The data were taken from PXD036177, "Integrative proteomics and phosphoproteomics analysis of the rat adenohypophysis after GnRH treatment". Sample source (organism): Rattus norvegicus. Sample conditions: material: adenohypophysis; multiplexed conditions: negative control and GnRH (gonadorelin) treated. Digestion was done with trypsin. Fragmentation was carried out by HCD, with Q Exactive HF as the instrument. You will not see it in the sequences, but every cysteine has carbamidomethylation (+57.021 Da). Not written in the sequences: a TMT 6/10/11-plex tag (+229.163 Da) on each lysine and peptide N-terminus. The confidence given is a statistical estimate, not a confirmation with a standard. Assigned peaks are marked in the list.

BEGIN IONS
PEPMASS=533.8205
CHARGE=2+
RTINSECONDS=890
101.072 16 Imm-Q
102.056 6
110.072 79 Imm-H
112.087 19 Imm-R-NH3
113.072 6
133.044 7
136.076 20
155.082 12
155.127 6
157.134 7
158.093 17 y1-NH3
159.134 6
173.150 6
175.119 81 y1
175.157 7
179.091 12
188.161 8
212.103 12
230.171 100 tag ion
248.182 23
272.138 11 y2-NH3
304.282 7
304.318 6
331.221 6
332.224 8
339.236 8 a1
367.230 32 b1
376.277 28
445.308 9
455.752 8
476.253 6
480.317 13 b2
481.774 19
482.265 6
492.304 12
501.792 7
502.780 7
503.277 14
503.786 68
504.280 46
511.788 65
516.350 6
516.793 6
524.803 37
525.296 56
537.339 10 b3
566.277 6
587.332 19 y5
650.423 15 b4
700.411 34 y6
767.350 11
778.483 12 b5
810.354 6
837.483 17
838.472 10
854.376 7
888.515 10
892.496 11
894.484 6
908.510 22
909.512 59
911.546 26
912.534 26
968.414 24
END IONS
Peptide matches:
1. HLGLQNR	confident, 98%
PTMs: only the fixed ones
Error: +1.7 ppm
Explained intensity: 37%
Protein: Mesoderm-specific transcript homolog protein (Mest, Q6P5P5)
Protein positions: 133-139
Species: Rattus norvegicus
Measured neutral mass: 1065.626 Da